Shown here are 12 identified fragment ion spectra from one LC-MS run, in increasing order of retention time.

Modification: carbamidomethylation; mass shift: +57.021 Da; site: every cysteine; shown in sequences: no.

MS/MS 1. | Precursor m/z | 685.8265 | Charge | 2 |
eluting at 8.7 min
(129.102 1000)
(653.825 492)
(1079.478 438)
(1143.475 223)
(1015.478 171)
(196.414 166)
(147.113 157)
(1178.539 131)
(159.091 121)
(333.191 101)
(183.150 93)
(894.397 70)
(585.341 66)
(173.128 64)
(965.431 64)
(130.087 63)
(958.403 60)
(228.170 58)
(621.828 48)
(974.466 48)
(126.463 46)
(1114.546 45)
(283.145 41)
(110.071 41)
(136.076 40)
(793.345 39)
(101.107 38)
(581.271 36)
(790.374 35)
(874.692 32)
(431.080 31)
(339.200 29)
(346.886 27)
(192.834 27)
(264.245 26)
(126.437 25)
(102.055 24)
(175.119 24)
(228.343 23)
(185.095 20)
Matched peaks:
| m/z | ion |
|---|---|
| 101.107 | a1+ |
| 102.055 | imm(E) |
| 129.102 | y1-H2O+ |
| 130.087 | y1-NH3+ |
| 147.113 | y1+ |
| 159.091 | imm(W) |
| 228.170 | b2+ |
| 333.191 | y2+ |
| 581.271 | y4+ |
| 653.825 | prec-CH4SO++ |
| 790.374 | b7+ |
| 894.397 | y7-CH4SO+ |
| 958.403 | y7+ |
| 965.431 | y8-CH4SO+ |
| 1079.478 | y9-CH4SO+ |
| 1143.475 | y9+ |
Sequence: KVNATM[Oxidation]ETM[Oxidation]WK 0.99
Monoisotopic mass: 1369.6370 Da; Mass error: +1.0 ppm; Cleavages seen: 5 of 10; From protein: Indoleamine 2,3-dioxygenase (SMACR_08377, A0A8S8ZL20)

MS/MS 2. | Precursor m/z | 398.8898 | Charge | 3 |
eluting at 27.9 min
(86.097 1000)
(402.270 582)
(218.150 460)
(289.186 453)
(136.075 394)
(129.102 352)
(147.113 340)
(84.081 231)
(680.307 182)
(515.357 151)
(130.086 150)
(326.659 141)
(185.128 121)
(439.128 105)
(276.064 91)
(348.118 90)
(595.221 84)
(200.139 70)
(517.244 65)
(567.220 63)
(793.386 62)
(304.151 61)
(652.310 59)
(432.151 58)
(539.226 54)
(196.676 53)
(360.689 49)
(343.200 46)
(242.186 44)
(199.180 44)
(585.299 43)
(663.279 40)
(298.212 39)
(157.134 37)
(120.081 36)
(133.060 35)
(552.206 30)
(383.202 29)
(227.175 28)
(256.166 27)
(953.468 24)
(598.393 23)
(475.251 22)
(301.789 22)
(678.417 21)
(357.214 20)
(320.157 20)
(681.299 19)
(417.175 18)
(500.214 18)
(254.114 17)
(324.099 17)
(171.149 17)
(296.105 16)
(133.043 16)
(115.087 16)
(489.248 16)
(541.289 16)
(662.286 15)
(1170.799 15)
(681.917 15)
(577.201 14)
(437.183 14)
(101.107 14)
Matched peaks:
| m/z | ion |
|---|---|
| 84.081 | imm(K-NH3) |
| 86.097 | imm(L/I) |
| 101.107 | imm(K) |
| 129.102 | y1-H2O+ |
| 130.086 | y1-NH3+ |
| 133.043 | imm(C(cam)) |
| 136.075 | imm(Y) |
| 147.113 | y1+ |
| 157.134 | int(LA-CO) |
| 185.128 | int(LA) |
| 199.180 | int(LL-CO) |
| 200.139 | y2-H2O+ |
| 218.150 | y2+ |
| 227.175 | int(LL) |
| 242.186 | b2+ |
| 256.166 | int(LAA) |
| 276.064 | int(DC) |
| 289.186 | y3+ |
| 296.105 | int(CY-CO) |
| 298.212 | int(LLA) |
| 324.099 | int(CY) |
| 357.214 | b3+ |
| 402.270 | y4+ |
| 437.183 | int(CYL) |
| 439.128 | int(DCY) |
| 489.248 | a4+ |
| 500.214 | b4-NH3+ |
| 515.357 | y5+ |
| 517.244 | b4+ |
| 541.289 | y9++ |
| 567.220 | int(KDCY) |
| 652.310 | a5+ |
| 663.279 | b5-NH3+ |
| 678.417 | y6+ |
| 680.307 | b5+ |
| 793.386 | b6+ |
| 953.468 | y8+ |
Sequence: LKDCYLLAAK 0.99
Monoisotopic mass: 1193.6478 Da; Mass error: -0.2 ppm; Cleavages seen: 9 of 9; From protein: Uncharacterized protein (SMACR_12781, A0A8S8ZH35)

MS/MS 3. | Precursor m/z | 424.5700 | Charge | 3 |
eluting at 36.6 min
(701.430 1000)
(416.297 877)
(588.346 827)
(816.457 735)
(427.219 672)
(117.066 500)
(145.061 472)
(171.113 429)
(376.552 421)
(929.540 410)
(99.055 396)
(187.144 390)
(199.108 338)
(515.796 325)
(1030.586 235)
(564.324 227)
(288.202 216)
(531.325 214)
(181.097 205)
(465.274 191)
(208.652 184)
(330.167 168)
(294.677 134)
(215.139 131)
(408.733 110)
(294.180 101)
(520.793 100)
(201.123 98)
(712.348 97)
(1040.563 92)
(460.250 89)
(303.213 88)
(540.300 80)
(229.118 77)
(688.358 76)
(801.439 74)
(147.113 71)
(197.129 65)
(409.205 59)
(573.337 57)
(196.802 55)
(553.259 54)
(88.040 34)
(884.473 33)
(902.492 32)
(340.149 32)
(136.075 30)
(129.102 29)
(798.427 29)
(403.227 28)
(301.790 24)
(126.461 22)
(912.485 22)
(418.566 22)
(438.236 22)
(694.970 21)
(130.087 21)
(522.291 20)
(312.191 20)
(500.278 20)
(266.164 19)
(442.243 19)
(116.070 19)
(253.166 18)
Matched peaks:
| m/z | ion |
|---|---|
| 88.040 | imm(D) |
| 117.066 | a2+ |
| 129.102 | y1-H2O+ |
| 130.087 | y1-NH3+ |
| 145.061 | b2+ |
| 147.113 | y1+ |
| 171.113 | int(LG) |
| 181.097 | int(PT-H2O) |
| 187.144 | int(TL-CO) |
| 197.129 | int(TL-H2O) |
| 199.108 | int(PT) |
| 201.123 | int(LD-CO) |
| 208.652 | y3++ |
| 215.139 | int(TL) |
| 229.118 | int(LD) |
| 266.164 | y4++ |
| 294.180 | int(PTL-H2O) |
| 294.677 | y5++ |
| 303.213 | y2+ |
| 312.191 | int(PTL) |
| 330.167 | int(TLD) |
| 376.552 | y10+++ |
| 408.733 | y7++ |
| 416.297 | y3+ |
| 418.566 | prec-H2O+++ |
| 427.219 | int(PTLD) |
| 438.236 | b5-H2O+ |
| 442.243 | int(GDIR) |
| 465.274 | y8++ |
| 515.796 | y9++ |
| 531.325 | y4+ |
| 540.300 | int(PTLDL) |
| 553.259 | b6-H2O+ |
| 564.324 | y10++ |
| 588.346 | y5+ |
| 701.430 | y6+ |
| 816.457 | y7+ |
| 929.540 | y8+ |
| 1030.586 | y9+ |
Sequence: GSPTLDLGDIRK 0.99
Monoisotopic mass: 1270.6881 Da; Mass error: +0.0 ppm; Cleavages seen: 10 of 11; From protein: Uncharacterized protein (SMACR_05790, A0A8S8ZEN5)

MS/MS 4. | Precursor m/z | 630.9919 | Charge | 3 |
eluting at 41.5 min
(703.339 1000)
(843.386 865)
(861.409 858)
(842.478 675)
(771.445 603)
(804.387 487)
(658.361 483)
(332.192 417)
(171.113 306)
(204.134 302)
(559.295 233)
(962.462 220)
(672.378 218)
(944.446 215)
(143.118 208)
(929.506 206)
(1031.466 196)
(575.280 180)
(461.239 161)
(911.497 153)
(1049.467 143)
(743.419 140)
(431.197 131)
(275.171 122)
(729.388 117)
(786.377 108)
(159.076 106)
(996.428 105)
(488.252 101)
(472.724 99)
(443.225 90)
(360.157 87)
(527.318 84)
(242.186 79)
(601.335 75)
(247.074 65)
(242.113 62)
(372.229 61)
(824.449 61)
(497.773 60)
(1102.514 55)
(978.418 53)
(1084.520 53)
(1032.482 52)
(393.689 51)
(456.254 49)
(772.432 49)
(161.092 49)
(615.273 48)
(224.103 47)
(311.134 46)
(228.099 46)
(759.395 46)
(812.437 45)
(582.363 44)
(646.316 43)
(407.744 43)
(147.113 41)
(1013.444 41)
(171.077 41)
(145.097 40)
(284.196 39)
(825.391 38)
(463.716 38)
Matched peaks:
| m/z | ion |
|---|---|
| 143.118 | a2+ |
| 147.113 | y1+ |
| 159.076 | int(AS) |
| 171.113 | b2+ |
| 204.134 | y2+ |
| 242.186 | int(LK) |
| 247.074 | int(DM) |
| 275.171 | y3+ |
| 284.196 | b3+ |
| 332.192 | y4+ |
| 360.157 | int(DML) |
| 393.689 | y9-H2O++ |
| 431.197 | int(DMLA) |
| 443.225 | y5-H2O+ |
| 456.254 | b9-H2O++ |
| 461.239 | y5+ |
| 472.724 | y11-H2O++ |
| 488.252 | int(LKDM) |
| 527.318 | b5+ |
| 575.280 | y6+ |
| 615.273 | y7-NH3+ |
| 658.361 | b6+ |
| 703.339 | y8+ |
| 771.445 | b7+ |
| 786.377 | y9-H2O+ |
| 804.387 | y9+ |
| 842.478 | b8+ |
| 843.386 | y10-H2O+ |
| 861.409 | y10+ |
| 911.497 | b9-H2O+ |
| 929.506 | b9+ |
| 944.446 | y11-H2O+ |
| 962.462 | y11+ |
| 1031.466 | y12-H2O+ |
| 1102.514 | y13-H2O+ |
Sequence: VALKDMLASTGTAGNEGAGK 0.98
Monoisotopic mass: 1889.9517 Da; Mass error: +1.2 ppm; Cleavages seen: 16 of 19; From protein: Uncharacterized protein (SMACR_06294, A0A8S9A3K9)

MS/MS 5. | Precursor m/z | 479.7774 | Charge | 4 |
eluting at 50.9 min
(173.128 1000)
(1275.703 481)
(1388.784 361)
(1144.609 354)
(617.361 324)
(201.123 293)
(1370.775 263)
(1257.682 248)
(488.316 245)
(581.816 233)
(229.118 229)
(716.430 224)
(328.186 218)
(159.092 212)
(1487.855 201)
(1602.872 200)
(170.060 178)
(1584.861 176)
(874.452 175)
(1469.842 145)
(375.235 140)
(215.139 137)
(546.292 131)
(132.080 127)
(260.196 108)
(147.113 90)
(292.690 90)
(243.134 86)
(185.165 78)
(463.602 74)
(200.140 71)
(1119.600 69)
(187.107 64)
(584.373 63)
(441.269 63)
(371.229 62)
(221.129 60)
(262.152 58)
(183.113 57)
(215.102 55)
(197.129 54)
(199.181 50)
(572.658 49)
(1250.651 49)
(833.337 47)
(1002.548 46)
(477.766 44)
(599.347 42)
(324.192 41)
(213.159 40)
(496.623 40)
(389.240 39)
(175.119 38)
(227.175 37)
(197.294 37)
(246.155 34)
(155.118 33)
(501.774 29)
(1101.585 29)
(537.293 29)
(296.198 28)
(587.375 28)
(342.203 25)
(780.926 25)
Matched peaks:
| m/z | ion |
|---|---|
| 173.128 | a2+ |
| 175.119 | y1+ |
| 183.113 | b2-H2O+ |
| 185.165 | int(VL-CO) |
| 187.107 | int(DV-CO) |
| 199.181 | int(LI-CO) |
| 201.123 | b2+ |
| 213.159 | int(VL) |
| 215.102 | int(DV) |
| 227.175 | int(LI) |
| 229.118 | int(LD) |
| 292.690 | y4++ |
| 296.198 | b3-H2O+ |
| 328.186 | int(VLD) |
| 441.269 | int(LDVL) |
| 463.602 | y12+++ |
| 477.766 | y8++ |
| 496.623 | y13+++ |
| 537.293 | y9-H2O++ |
| 546.292 | y9++ |
| 572.658 | y15+++ |
| 581.816 | y10++ |
| 584.373 | y4+ |
| 1144.609 | y10-H2O+ |
| 1257.682 | y11-H2O+ |
| 1275.703 | y11+ |
| 1370.775 | y12-H2O+ |
| 1388.784 | y12+ |
| 1469.842 | y13-H2O+ |
| 1487.855 | y13+ |
| 1584.861 | y14-H2O+ |
| 1602.872 | y14+ |
Sequence: TVLDVLIAHASPDRRPR 0.99
Monoisotopic mass: 1915.0752 Da; Mass error: +2.8 ppm; Cleavages seen: 10 of 16; From protein: Amidohydrolase 3 domain-containing protein (SMACR_01410, A0A8S8ZXU6)
Another precursor seems to contribute: WTFKDGDVVELK/3 at m/z 479.59, with y1+ 147.113, y2+ 260.196, y3+ 389.240, y5+ 587.375, y8+ 874.452, y9+ 1002.548

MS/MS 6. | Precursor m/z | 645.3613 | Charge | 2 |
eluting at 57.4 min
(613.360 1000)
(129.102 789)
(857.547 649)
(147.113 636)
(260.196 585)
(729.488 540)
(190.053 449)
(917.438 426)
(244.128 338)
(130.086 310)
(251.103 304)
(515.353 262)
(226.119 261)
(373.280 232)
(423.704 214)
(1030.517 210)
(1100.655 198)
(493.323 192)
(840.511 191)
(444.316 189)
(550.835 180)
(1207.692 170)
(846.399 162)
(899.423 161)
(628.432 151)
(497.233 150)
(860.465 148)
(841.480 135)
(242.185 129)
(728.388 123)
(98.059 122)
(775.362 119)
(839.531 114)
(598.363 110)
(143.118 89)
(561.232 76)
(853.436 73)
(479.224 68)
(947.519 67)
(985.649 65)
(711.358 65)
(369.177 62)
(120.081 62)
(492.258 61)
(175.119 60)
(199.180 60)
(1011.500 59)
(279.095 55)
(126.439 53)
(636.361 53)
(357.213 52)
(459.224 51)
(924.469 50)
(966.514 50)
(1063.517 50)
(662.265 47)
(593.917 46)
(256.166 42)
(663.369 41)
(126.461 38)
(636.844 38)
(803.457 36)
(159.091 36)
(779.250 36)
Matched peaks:
| m/z | ion |
|---|---|
| 129.102 | y1-H2O+ |
| 130.086 | y1-NH3+ |
| 147.113 | y1+ |
| 190.053 | b1+ |
| 242.185 | y2-H2O+ |
| 244.128 | int(DK) |
| 256.166 | int(LAA) |
| 260.196 | y2+ |
| 357.213 | int(TLAA) |
| 369.177 | b3-CH4SO+ |
| 373.280 | y3+ |
| 423.704 | b7++ |
| 444.316 | y4+ |
| 459.224 | b8++ |
| 493.323 | y9++ |
| 497.233 | b4-CH4SO+ |
| 515.353 | y5+ |
| 550.835 | y10++ |
| 561.232 | b4+ |
| 613.360 | prec-CH4SO++ |
| 628.432 | y6+ |
| 636.361 | prec-H2O++ |
| 636.844 | prec-NH3++ |
| 729.488 | y7+ |
| 775.362 | b6+ |
| 839.531 | y8-H2O+ |
| 840.511 | y8-NH3+ |
| 846.399 | b7+ |
| 853.436 | b8-CH4SO+ |
| 857.547 | y8+ |
| 899.423 | b8-H2O+ |
| 917.438 | b8+ |
| 985.649 | y9+ |
| 1030.517 | b9+ |
| 1100.655 | y10+ |
Sequence: [Acetyl]-M[Oxidation]DKQTLAALLK 0.99
Monoisotopic mass: 1288.7061 Da; Mass error: +1.5 ppm; Cleavages seen: 10 of 10; From protein: Importin N-terminal domain-containing protein (SMACR_03371, A0A8S8ZXC8)

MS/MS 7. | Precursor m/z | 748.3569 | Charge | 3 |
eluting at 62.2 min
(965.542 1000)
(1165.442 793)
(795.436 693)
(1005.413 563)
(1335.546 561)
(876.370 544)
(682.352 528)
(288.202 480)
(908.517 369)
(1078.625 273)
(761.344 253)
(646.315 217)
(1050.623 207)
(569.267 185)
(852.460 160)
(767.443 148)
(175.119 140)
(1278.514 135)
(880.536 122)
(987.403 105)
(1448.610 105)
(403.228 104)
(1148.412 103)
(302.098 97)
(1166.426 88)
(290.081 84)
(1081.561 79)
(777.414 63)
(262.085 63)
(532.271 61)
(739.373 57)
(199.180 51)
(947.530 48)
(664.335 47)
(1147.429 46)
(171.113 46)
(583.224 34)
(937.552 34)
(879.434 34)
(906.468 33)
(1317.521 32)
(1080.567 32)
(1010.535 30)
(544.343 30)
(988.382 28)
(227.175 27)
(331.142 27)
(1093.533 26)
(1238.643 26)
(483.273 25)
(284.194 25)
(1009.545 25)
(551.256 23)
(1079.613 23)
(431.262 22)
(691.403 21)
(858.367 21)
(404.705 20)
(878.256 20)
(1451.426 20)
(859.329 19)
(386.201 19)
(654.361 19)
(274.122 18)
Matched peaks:
| m/z | ion |
|---|---|
| 171.113 | int(LG) |
| 175.119 | y1+ |
| 199.180 | int(II-CO) |
| 227.175 | int(II) |
| 262.085 | int(CE-CO) |
| 274.122 | int(LC) |
| 284.194 | int(ILG) |
| 288.202 | y2+ |
| 290.081 | int(CE) |
| 331.142 | int(GLC) |
| 386.201 | y3-NH3+ |
| 403.228 | y3+ |
| 483.273 | b9++ |
| 532.271 | y4+ |
| 551.256 | b5-H2O+ |
| 569.267 | b5+ |
| 583.224 | y9++ |
| 646.315 | y5+ |
| 664.335 | b6-H2O+ |
| 682.352 | b6+ |
| 761.344 | y6+ |
| 767.443 | a7+ |
| 795.436 | b7+ |
| 876.370 | y7+ |
| 908.517 | b8+ |
| 947.530 | b9-H2O+ |
| 965.542 | b9+ |
| 987.403 | y8-H2O+ |
| 988.382 | y8-NH3+ |
| 1005.413 | y8+ |
| 1050.623 | a10+ |
| 1078.625 | b10+ |
| 1147.429 | y9-H2O+ |
| 1148.412 | y9-NH3+ |
| 1165.442 | y9+ |
| 1278.514 | y10+ |
| 1335.546 | y11+ |
Sequence: ERGPEIILGLCEDDNEDLR 0.99
Monoisotopic mass: 2242.0536 Da; Mass error: -2.1 ppm; Cleavages seen: 14 of 18; From protein: UNC-45/Cro1/She4 central domain-containing protein (SMACR_08804, A0A8S8ZGG1)

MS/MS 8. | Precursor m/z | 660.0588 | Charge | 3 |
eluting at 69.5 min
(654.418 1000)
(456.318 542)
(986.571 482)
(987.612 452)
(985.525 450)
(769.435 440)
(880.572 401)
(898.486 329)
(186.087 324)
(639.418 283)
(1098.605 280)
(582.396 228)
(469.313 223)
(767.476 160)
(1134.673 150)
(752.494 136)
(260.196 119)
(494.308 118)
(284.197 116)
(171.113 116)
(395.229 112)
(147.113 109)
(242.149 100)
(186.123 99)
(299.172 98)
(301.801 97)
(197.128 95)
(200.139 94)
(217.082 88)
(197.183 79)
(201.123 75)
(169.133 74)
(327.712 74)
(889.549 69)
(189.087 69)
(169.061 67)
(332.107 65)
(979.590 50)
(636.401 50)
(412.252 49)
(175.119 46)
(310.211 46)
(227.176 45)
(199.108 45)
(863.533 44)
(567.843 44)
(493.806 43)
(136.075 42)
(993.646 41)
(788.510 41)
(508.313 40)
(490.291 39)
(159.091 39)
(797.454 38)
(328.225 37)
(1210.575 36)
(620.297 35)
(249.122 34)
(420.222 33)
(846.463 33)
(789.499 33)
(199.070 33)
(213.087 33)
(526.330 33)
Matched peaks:
| m/z | ion |
|---|---|
| 147.113 | y1+ |
| 169.133 | int(PV-CO) |
| 171.113 | int(GL) |
| 186.123 | b2+ |
| 189.087 | int(SE-CO) |
| 197.128 | int(PV) |
| 199.070 | int(SE-H2O) |
| 199.108 | int(PT) |
| 201.123 | int(LS) |
| 213.087 | int(DP) |
| 217.082 | int(SE) |
| 227.176 | int(LI) |
| 242.149 | int(LQ) |
| 260.196 | y2+ |
| 284.197 | int(GLI) |
| 299.172 | int(GLQ) |
| 310.211 | int(PVI) |
| 327.712 | y6++ |
| 332.107 | int(SED) |
| 395.229 | int(PTPV) |
| 412.252 | int(LGLQ) |
| 456.318 | y4+ |
| 469.313 | b5+ |
| 508.313 | int(PTPVI) |
| 582.396 | b6+ |
| 636.401 | y6-H2O+ |
| 639.418 | b7+ |
| 654.418 | y6+ |
| 863.533 | b9-NH3+ |
| 898.486 | y8+ |
| 985.525 | y9+ |
| 993.646 | b10+ |
| 1098.605 | y10+ |
Sequence: GKGLILGLQLSEDPTPVIK 0.99
Monoisotopic mass: 1977.1510 Da; Mass error: +1.8 ppm; Cleavages seen: 11 of 18; From protein: acetylornithine transaminase (SMACR_04149, A0A8S8ZNZ3)

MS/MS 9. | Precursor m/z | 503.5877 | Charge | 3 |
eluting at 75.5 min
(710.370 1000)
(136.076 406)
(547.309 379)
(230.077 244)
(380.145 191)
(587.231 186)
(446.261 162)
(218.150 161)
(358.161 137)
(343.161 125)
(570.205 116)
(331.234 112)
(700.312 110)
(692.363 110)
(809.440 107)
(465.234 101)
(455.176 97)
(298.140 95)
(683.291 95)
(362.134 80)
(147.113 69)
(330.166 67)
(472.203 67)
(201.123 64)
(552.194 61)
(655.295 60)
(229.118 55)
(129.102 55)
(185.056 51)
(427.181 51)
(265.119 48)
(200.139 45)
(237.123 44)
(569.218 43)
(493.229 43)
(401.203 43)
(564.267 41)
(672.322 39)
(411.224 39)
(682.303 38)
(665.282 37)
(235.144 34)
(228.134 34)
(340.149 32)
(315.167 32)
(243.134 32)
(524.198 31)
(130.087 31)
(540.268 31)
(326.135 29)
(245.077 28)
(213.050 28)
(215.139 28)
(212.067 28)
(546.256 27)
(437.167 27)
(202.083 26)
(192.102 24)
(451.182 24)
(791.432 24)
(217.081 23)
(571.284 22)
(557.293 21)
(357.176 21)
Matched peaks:
| m/z | ion |
|---|---|
| 129.102 | y1-H2O+ |
| 130.087 | y1-NH3+ |
| 136.076 | imm(Y) |
| 147.113 | y1+ |
| 200.139 | y2-H2O+ |
| 201.123 | y2-NH3+ |
| 202.083 | a2+ |
| 212.067 | b2-H2O+ |
| 213.050 | b2-NH3+ |
| 215.139 | int(LE-CO) |
| 217.081 | int(TD) |
| 218.150 | y2+ |
| 228.134 | int(NL) |
| 229.118 | int(DL) |
| 230.077 | b2+ |
| 237.123 | int(YT-CO) |
| 243.134 | int(LE) |
| 245.077 | int(ED) |
| 265.119 | int(YT) |
| 315.167 | a3+ |
| 326.135 | b3-NH3+ |
| 330.166 | int(TDI) |
| 331.234 | y3+ |
| 340.149 | int(LED-H2O) |
| 343.161 | b3+ |
| 357.176 | int(NLE) |
| 358.161 | int(LED) |
| 362.134 | int(YTD-H2O) |
| 380.145 | int(YTD) |
| 401.203 | int(TDIA) |
| 446.261 | y4+ |
| 455.176 | b4-NH3+ |
| 472.203 | b4+ |
| 493.229 | int(YTDI) |
| 547.309 | y5+ |
| 569.218 | b5-H2O+ |
| 570.205 | b5-NH3+ |
| 587.231 | b5+ |
| 672.322 | a6+ |
| 682.303 | b6-H2O+ |
| 683.291 | b6-NH3+ |
| 692.363 | y6-H2O+ |
| 700.312 | b6+ |
| 710.370 | y6+ |
| 791.432 | y7-H2O+ |
| 809.440 | y7+ |
Sequence: DNLEDLVYTDIAK 0.99
Monoisotopic mass: 1507.7406 Da; Mass error: +0.4 ppm; Cleavages seen: 11 of 12; From protein: Tyrosine--tRNA ligase (SMACR_05150, A0A8S8ZM13)

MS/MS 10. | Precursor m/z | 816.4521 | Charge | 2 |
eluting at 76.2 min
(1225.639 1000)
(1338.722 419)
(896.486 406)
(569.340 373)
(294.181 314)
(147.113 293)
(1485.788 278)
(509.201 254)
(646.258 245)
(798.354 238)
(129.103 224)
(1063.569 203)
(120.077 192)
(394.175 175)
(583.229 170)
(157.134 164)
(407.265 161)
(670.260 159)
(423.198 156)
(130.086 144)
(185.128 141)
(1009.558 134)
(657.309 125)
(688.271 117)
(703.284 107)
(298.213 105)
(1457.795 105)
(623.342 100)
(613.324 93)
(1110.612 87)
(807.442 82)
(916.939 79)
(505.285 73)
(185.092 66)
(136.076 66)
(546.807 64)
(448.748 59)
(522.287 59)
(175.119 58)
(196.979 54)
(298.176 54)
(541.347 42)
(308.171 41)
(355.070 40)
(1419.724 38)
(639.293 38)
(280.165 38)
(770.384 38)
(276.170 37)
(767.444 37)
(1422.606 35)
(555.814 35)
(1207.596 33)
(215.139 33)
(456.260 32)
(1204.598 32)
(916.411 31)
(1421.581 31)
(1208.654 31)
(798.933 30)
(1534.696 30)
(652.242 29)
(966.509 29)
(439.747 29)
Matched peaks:
| m/z | ion |
|---|---|
| 129.103 | y1-H2O+ |
| 130.086 | y1-NH3+ |
| 147.113 | y1+ |
| 215.139 | int(IT) |
| 276.170 | y2-H2O+ |
| 294.181 | y2+ |
| 407.265 | y3+ |
| 439.747 | b8-H2O++ |
| 448.748 | b8++ |
| 456.260 | b4+ |
| 505.285 | b9++ |
| 522.287 | y4+ |
| 541.347 | a5+ |
| 546.807 | b10-H2O++ |
| 555.814 | b10++ |
| 569.340 | b5+ |
| 613.324 | b11++ |
| 623.342 | y5+ |
| 657.309 | int(PTEITD) |
| 767.444 | b7+ |
| 807.442 | prec-H2O++ |
| 896.486 | b8+ |
| 966.509 | y8+ |
| 1009.558 | b9+ |
| 1063.569 | y9+ |
| 1110.612 | b10+ |
| 1225.639 | b11+ |
| 1338.722 | b12+ |
| 1457.795 | a13+ |
| 1485.788 | b13+ |
Sequence: GRELLPTEITDLFK 0.99
Monoisotopic mass: 1630.8930 Da; Mass error: -2.1 ppm; Cleavages seen: 10 of 13; From protein: 2-isopropylmalate synthase (SMACR_05453, A0A8S8ZLV2)

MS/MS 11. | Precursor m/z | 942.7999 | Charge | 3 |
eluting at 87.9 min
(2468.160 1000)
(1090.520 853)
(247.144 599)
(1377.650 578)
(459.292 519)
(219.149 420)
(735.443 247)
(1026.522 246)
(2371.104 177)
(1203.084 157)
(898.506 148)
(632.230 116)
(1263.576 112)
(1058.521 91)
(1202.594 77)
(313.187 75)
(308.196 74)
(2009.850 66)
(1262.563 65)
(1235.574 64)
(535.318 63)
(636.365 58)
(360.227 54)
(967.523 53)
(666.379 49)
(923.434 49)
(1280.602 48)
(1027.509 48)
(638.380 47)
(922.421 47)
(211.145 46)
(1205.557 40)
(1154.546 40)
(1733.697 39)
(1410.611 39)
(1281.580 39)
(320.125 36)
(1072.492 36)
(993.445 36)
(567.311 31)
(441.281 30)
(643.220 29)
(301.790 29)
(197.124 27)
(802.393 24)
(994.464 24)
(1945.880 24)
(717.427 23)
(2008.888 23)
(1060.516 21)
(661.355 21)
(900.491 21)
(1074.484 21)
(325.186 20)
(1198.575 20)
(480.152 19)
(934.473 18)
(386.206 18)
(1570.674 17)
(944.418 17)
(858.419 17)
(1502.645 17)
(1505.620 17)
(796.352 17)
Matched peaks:
| m/z | ion |
|---|---|
| 219.149 | a2+ |
| 247.144 | b2+ |
| 308.196 | int(LPP) |
| 313.187 | int(PSK) |
| 320.125 | int(FGD) |
| 325.186 | int(PIGG) |
| 360.227 | b3+ |
| 441.281 | y4-H2O+ |
| 459.292 | y4+ |
| 480.152 | int(CFGD) |
| 632.230 | int(PANM[Oxidation]SD) |
| 661.355 | y6+ |
| 922.421 | y8+ |
| 1026.522 | y10-CH4SO+ |
| 1072.492 | y10-H2O+ |
| 1090.520 | y10+ |
| 1198.575 | y12-CH4SO+ |
| 1205.557 | y11+ |
| 1262.563 | y12+ |
Sequence: VFLPPIGGLTVYCFGDPANM[Oxidation]SDPSKK 0.90
Monoisotopic mass: 2825.3768 Da; Mass error: +0.4 ppm; Cleavages seen: 8 of 25; From protein: GTP cyclohydrolase II (SMACR_07018, A0A8S8ZCW7)

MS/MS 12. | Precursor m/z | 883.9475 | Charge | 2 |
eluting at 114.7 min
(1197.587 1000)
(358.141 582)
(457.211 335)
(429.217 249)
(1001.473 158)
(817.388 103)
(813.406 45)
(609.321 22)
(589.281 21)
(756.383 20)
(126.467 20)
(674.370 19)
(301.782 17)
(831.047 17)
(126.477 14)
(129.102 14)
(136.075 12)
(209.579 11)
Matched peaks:
| m/z | ion |
|---|---|
| 129.102 | y1-H2O+ |
| 136.075 | imm(Y) |
| 358.141 | b3+ |
| 429.217 | a4+ |
| 457.211 | b4+ |
| 589.281 | int(PVGMGF) |
| 609.321 | y5+ |
| 756.383 | y6+ |
| 813.406 | y7+ |
| 1001.473 | y9+ |
| 1197.587 | y11+ |
Sequence: [Gln->pyro-Glu]-QVM[Oxidation]VIPVGMGFLDYAK 0.90
Monoisotopic mass: 1765.8783 Da; Mass error: +1.2 ppm; Cleavages seen: 7 of 15; From protein: threonine--tRNA ligase (SMACR_03505, A0A8S8ZFC1)

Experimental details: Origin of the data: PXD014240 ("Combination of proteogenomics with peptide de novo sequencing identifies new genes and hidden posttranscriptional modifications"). Species: Sordaria macrospora. Sample details: strain: R19027 (wild type); genotype: wild type; genome: PRJNA391581; material: mycelium; time: 7 days; medium: BMM liquid medium; method: trypsin digestion, pH 8. Enzyme: trypsin.